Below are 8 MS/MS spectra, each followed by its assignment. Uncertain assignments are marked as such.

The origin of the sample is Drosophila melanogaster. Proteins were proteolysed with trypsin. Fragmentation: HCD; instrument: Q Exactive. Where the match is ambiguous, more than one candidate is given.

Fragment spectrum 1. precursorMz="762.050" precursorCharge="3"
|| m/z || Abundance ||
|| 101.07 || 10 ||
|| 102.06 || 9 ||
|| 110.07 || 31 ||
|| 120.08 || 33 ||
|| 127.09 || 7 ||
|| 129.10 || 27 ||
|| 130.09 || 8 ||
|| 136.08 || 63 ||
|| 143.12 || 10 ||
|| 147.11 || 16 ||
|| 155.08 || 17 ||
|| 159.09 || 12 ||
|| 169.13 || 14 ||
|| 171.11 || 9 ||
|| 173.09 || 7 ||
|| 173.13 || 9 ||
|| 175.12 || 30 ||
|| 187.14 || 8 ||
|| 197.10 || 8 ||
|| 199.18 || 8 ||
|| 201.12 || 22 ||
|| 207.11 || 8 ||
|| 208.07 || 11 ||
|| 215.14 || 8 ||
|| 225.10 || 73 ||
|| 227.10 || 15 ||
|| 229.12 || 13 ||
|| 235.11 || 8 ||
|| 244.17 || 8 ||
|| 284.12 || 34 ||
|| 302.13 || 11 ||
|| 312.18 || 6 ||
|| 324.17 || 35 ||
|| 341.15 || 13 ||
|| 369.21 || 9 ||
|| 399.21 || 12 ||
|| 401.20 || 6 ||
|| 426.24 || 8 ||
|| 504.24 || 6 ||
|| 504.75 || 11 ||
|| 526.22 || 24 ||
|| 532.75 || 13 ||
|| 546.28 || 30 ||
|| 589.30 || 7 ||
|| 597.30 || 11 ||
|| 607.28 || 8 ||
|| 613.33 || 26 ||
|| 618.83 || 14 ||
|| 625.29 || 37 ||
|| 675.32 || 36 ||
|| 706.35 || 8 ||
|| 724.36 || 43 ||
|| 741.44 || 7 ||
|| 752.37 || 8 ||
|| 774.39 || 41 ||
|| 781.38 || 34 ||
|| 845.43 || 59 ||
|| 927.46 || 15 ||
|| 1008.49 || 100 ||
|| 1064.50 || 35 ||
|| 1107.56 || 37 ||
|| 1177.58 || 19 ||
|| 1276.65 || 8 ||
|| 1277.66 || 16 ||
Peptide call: SHVSDVVGPEGLVYAVEFSHR (confidence 99%)
Modified residues: none; Explained intensity: 82%; Bond coverage: 17 of 20; Observed mass: 2283.128 Da
Matched peaks: [(1008.49, "y8"), (225.10, "b2"), (136.08, "Y immonium"), (845.43, "y7"), (724.36, "b7"), (774.39, "y6"), (625.29, "b6"), (1107.56, "y9"), (675.32, "y5"), (324.17, "b3"), (1064.50, "b11"), (781.38, "b8"), (284.12, "int. GPE"), (120.08, "F immonium"), (110.07, "H immonium"), (546.28, "y4"), (175.12, "y1"), (526.22, "b5"), (201.12, "int. VE-CO"), (1177.58, "b12"), (155.08, "int. GP"), (1277.66, "y11"), (227.10, "int. PE"), (532.75, "b11^2"), (341.15, "int. GPEG"), (229.12, "int. VE"), (399.21, "y3"), (597.30, "a6"), (302.13, "int. VSD"), (504.75, "y8^2"), (143.12, "int. GL-CO"), (171.11, "int. GL"), (102.06, "E immonium"), (706.35, "b7-H2O"), (1276.65, "b13"), (207.11, "int. YA-CO"), (607.28, "b6-H2O"), (197.10, "a2"), (235.11, "int. YA"), (589.30, "b12^2"), (127.09, "int. GP-CO"), (401.20, "int. VSDV"), (312.18, "y2"), (504.24, "b10^2")]

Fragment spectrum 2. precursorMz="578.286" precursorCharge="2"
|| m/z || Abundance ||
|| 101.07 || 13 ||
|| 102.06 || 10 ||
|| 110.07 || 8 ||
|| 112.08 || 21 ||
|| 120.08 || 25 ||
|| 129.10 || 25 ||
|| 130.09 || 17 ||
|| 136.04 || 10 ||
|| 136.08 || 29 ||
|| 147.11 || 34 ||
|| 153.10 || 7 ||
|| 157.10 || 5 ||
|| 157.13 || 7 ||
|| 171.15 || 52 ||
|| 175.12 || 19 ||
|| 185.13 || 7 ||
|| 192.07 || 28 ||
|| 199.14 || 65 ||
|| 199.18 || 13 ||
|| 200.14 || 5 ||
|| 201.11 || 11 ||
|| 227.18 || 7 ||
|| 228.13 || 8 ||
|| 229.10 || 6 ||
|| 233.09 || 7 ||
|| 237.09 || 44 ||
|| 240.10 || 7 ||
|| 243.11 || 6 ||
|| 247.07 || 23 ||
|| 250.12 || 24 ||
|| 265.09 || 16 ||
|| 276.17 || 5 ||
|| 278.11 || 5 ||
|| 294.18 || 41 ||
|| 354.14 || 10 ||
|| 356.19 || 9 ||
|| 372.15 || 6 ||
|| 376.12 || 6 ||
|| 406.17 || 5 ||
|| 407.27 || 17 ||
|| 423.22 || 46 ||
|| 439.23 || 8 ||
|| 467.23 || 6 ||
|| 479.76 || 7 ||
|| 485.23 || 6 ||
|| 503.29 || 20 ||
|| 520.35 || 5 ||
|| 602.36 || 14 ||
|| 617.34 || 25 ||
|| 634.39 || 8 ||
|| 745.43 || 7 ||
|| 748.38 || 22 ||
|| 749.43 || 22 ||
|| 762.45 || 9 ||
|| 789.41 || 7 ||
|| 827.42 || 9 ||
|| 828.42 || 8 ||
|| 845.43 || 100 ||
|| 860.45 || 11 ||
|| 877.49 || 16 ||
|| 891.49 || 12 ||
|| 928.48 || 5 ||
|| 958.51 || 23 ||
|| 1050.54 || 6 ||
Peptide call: M(diox)TEQNIIFK (confidence 85%)
Modified residues: dioxidation on M1; Explained intensity: 34%; Bond coverage: 7 of 8; Observed mass: 1154.557 Da
Matched peaks: [(237.09, "a2"), (294.18, "y2"), (147.11, "y1"), (129.10, "y1-H2O"), (120.08, "F immonium"), (247.07, "b2-H2O"), (407.27, "y3"), (130.09, "y1-NH3"), (265.09, "b2"), (101.07, "Q immonium"), (891.49, "y7"), (102.06, "E immonium"), (136.04, "a1"), (354.14, "int. EQN-H2O"), (762.45, "y6"), (356.19, "int. QNI"), (634.39, "y5"), (745.43, "y6-NH3"), (376.12, "b3-H2O"), (485.23, "int. EQNI"), (372.15, "int. EQN"), (276.17, "y2-H2O"), (520.35, "y4")]

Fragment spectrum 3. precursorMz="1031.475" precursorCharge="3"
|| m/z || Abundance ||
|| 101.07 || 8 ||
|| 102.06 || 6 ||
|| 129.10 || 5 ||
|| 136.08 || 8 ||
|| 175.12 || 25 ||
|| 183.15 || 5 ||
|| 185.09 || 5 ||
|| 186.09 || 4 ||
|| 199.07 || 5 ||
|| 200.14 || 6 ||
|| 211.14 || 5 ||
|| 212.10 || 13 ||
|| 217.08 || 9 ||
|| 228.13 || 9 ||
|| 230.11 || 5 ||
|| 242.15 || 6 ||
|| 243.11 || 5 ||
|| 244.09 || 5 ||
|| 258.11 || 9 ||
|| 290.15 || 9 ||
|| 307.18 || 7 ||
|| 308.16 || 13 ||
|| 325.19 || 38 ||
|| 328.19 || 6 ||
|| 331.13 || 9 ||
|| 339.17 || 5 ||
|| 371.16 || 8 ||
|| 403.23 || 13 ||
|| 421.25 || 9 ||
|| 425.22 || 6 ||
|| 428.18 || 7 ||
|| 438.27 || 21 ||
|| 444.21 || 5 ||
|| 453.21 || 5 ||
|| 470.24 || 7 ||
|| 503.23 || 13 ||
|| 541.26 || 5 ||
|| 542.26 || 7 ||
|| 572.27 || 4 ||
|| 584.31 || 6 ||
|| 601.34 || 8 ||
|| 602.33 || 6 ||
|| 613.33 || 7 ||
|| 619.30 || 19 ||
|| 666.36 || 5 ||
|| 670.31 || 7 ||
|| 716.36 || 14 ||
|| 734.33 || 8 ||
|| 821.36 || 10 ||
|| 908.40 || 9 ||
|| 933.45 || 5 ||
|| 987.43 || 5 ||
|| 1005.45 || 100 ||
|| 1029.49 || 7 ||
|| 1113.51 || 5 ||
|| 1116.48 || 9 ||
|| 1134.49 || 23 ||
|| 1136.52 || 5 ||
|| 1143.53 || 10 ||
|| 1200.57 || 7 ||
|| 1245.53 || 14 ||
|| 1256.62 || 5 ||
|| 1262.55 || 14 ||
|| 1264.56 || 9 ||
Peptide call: NPILYDPSENLESENLQEPSSDTDIDR isolated at M+2 (confidence 95%)
Modified residues: none; Explained intensity: 80%; Bond coverage: 18 of 26; Observed mass: 3091.403 Da (M+2 peak)
Matched peaks: [(1005.45, "y9"), (325.19, "b3"), (175.12, "y1"), (1134.49, "y10"), (438.27, "b4"), (619.30, "y5"), (716.36, "b6"), (1262.55, "y11"), (403.23, "y3"), (503.23, "y9^2"), (212.10, "b2"), (308.16, "b3-NH3"), (821.36, "y7"), (1143.53, "b10"), (258.11, "int. QE"), (290.15, "y2"), (228.13, "int. NL"), (331.13, "int. SEN"), (908.40, "y8"), (1116.48, "y10-H2O"), (421.25, "b4-NH3"), (217.08, "int. SE"), (136.08, "Y immonium"), (601.34, "b5"), (734.33, "y6"), (101.07, "Q immonium"), (307.18, "b3-H2O"), (428.18, "int. PSEN"), (542.26, "int. PSENL+i"), (1029.49, "b9"), (242.15, "int. LQ"), (584.31, "b5-NH3"), (102.06, "E immonium"), (200.14, "int. NL-CO"), (185.09, "int. PS"), (230.11, "int. QE-CO"), (541.26, "int. PSENL"), (211.14, "int. PI"), (244.09, "int. EN"), (1256.62, "b11"), (199.07, "int. SE-H2O"), (183.15, "int. PI-CO"), (444.21, "int. SENL")]

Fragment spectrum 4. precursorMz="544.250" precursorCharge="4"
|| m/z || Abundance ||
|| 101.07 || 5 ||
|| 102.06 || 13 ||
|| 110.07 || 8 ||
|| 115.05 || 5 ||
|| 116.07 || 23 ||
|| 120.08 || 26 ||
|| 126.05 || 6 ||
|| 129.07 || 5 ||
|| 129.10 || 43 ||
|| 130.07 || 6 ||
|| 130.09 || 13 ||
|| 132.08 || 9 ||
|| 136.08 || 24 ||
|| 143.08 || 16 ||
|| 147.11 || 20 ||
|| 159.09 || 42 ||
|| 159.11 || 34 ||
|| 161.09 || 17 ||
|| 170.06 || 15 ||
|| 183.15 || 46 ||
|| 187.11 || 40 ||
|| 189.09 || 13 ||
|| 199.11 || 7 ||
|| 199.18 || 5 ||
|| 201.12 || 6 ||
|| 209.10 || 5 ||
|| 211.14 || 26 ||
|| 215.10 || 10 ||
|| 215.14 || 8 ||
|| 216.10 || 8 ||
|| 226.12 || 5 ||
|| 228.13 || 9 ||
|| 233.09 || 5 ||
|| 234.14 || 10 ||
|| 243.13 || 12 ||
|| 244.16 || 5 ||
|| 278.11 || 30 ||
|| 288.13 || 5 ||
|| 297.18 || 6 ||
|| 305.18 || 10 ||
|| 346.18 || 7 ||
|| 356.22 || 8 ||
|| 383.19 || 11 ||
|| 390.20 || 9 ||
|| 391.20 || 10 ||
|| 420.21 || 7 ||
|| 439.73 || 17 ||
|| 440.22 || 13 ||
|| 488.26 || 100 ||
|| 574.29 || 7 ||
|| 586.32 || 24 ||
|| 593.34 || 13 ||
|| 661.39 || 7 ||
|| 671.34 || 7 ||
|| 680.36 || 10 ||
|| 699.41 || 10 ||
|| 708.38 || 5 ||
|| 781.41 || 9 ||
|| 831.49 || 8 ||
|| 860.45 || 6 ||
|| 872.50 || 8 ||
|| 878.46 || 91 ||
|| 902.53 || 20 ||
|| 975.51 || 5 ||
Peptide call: STWETNKFN(deam)GEGGGDGGGFKK (confidence 65%) or STWETN(deam)KFNGEGGGDGGGFKK (confidence 15%)
Observed mass: 2172.971 Da
Matched peaks, assuming the first: [(129.10, "y1-H2O"), (159.09, "W immonium"), (120.08, "F immonium"), (147.11, "y1"), (161.09, "a2"), (102.06, "E immonium"), (440.22, "y10^2"), (593.34, "y6"), (189.09, "b2"), (130.09, "y1-NH3"), (383.19, "y8^2"), (346.18, "y7-NH3^2"), (297.18, "y6^2"), (708.38, "y7")]

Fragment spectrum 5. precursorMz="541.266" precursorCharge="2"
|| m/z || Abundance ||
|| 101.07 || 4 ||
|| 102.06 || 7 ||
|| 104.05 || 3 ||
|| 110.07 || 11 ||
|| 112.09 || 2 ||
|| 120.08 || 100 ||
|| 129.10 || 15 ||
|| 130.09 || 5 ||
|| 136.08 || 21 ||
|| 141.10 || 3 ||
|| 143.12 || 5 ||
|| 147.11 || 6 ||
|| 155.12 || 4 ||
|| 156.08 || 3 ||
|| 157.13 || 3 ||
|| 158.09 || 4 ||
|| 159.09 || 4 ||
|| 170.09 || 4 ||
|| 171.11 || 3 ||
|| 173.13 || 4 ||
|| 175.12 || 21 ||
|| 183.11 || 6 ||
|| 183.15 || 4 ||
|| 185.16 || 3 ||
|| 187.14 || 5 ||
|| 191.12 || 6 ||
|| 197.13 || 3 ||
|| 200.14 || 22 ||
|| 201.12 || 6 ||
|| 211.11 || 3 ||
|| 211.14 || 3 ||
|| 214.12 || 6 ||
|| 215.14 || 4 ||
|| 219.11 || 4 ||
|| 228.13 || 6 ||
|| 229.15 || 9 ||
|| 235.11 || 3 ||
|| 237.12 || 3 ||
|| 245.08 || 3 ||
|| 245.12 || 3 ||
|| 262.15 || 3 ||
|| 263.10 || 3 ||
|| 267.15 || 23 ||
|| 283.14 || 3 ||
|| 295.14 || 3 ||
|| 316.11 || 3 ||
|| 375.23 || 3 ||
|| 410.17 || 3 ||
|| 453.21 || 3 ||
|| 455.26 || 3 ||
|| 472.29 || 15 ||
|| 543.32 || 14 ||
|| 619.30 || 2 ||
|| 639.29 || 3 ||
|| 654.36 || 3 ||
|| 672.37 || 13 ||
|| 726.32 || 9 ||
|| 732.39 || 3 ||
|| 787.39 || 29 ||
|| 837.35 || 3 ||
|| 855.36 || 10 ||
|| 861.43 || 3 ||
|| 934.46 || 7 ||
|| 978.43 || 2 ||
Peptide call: FFDEAPISR (confidence 90%)
Modified residues: none; Explained intensity: 59%; Bond coverage: 8 of 8; Observed mass: 1080.517 Da
Matched peaks: [(120.08, "F immonium"), (787.39, "y7"), (267.15, "a2"), (175.12, "y1"), (472.29, "y4"), (543.32, "y5"), (672.37, "y6"), (934.46, "y8"), (102.06, "E immonium"), (183.11, "int. IS-H2O"), (201.12, "int. IS"), (228.13, "y4-NH3^2"), (173.13, "int. IS-CO"), (158.09, "y1-NH3"), (183.15, "int. PI-CO"), (410.17, "b3"), (455.26, "y4-NH3"), (245.08, "int. DE"), (263.10, "int. FD"), (245.12, "y2-NH3"), (235.11, "int. FD-CO"), (375.23, "y3"), (295.14, "b2"), (316.11, "int. DEA"), (262.15, "y2"), (211.14, "int. PI"), (654.36, "y6-H2O"), (112.09, "R-NH3 immonium")]

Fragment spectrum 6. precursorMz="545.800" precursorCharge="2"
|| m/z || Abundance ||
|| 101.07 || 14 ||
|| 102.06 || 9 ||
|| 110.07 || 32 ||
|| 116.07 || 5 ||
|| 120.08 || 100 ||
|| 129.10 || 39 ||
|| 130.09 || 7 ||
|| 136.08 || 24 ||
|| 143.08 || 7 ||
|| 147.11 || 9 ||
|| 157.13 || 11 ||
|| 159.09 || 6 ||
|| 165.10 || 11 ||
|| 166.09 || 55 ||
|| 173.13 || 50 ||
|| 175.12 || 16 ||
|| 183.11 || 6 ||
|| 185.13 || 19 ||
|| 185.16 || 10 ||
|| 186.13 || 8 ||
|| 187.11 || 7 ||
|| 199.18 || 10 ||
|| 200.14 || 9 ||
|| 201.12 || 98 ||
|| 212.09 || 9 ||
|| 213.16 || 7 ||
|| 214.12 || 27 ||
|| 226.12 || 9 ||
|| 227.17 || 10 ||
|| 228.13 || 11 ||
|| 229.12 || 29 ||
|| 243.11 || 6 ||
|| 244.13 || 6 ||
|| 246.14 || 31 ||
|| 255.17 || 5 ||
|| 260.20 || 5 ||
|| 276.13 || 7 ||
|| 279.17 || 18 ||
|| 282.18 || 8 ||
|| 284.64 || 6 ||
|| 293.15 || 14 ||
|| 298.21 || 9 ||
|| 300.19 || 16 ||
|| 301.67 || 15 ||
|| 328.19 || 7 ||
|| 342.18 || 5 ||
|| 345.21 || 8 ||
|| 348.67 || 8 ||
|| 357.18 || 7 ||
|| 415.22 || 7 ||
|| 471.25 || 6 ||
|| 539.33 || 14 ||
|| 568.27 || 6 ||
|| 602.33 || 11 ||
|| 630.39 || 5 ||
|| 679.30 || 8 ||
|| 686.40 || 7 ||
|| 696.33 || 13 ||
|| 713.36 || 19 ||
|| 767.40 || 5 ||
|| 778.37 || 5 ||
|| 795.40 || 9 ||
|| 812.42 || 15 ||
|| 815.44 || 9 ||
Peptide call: DKLNNQVLF (confidence 99%)
Modified residues: none; Explained intensity: 31%; Bond coverage: 6 of 8; Observed mass: 1089.585 Da
Matched peaks: [(120.08, "F immonium"), (166.09, "y1"), (713.36, "b6"), (279.17, "y2"), (812.42, "b7"), (293.15, "b5^2"), (101.07, "Q immonium"), (696.33, "b6-NH3"), (795.40, "b7-NH3"), (226.12, "b2-H2O"), (348.67, "b6-NH3^2"), (357.18, "b6^2"), (244.13, "b2"), (284.64, "b5-NH3^2"), (568.27, "b5-NH3"), (471.25, "b4"), (342.18, "int. LNN")]

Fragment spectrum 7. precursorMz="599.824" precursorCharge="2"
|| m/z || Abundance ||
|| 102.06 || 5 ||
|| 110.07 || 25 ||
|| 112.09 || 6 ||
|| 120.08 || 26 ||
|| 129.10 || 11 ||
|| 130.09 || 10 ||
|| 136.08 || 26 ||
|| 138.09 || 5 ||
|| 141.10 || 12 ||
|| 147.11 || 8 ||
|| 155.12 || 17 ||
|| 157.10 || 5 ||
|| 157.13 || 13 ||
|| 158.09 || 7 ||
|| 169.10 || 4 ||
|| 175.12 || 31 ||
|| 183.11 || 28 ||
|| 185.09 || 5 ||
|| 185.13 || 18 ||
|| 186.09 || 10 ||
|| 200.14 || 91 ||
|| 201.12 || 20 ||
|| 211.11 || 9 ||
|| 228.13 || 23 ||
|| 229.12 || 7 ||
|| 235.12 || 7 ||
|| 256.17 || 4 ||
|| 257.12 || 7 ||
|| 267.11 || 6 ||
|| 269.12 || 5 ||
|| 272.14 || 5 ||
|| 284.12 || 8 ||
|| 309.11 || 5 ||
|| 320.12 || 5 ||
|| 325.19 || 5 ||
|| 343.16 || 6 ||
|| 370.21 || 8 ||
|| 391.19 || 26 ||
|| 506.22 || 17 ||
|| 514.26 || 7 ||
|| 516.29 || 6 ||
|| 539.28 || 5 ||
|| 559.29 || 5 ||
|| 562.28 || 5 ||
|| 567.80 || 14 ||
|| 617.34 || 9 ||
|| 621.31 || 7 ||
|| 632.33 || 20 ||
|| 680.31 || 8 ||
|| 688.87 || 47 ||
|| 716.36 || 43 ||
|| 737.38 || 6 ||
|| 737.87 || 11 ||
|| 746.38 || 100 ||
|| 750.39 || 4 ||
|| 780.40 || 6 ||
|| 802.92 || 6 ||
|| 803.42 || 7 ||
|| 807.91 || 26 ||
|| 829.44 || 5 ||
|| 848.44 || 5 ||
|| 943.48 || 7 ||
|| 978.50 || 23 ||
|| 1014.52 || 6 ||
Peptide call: LAANLPLN(deam)SER (confidence 99%)
Modified residues: deamidation on N8; Explained intensity: 23%; Bond coverage: 7 of 10; Observed mass: 1197.633 Da
Matched peaks: [(716.36, "y6"), (175.12, "y1"), (391.19, "y3"), (185.13, "b2"), (506.22, "y4"), (157.13, "a2"), (370.21, "b4"), (943.48, "y8"), (257.12, "int. AAN"), (158.09, "y1-NH3"), (112.09, "R-NH3 immonium"), (1014.52, "y9"), (102.06, "E immonium"), (325.19, "int. NLP"), (829.44, "y7"), (256.17, "b3")]

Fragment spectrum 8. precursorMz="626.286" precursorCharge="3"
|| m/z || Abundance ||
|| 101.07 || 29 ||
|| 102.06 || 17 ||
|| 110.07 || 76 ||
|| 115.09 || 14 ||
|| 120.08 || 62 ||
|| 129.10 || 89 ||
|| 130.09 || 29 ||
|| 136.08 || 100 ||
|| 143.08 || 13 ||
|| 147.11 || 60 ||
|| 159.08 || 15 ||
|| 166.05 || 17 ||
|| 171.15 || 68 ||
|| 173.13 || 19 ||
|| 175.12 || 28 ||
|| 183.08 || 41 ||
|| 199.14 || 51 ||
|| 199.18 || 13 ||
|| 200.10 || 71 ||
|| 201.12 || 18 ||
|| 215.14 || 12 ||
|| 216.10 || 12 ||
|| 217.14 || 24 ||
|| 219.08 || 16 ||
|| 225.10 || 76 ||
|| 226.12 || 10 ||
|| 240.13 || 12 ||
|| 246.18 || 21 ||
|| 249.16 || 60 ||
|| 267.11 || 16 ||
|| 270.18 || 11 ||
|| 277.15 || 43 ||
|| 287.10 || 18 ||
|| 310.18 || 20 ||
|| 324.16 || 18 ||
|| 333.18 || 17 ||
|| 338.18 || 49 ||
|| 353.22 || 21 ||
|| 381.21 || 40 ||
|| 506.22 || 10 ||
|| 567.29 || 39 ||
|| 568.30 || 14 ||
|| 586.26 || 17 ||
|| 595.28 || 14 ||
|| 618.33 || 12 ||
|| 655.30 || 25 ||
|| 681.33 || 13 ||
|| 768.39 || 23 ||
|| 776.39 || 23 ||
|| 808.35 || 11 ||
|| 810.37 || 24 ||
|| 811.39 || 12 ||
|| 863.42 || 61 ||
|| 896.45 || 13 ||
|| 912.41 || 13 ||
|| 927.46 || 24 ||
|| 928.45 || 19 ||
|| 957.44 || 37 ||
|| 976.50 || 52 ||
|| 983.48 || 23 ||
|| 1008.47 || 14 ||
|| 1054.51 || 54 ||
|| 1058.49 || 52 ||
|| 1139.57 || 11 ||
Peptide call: AQFSN(deam)GNVTFENPHGEK (confidence 75%) or AQFSNGN(deam)VTFENPHGEK (confidence 15%)
Observed mass: 1875.836 Da
Matched peaks, assuming the first: [(129.10, "y1-H2O"), (110.07, "H immonium"), (200.10, "b2"), (120.08, "F immonium"), (147.11, "y1"), (1058.49, "y9"), (183.08, "b2-NH3"), (567.29, "y5"), (957.44, "y8"), (101.07, "Q immonium"), (130.09, "y1-NH3"), (810.37, "y7"), (287.10, "int. N(deam)GN"), (102.06, "E immonium"), (333.18, "y3"), (681.33, "y6")]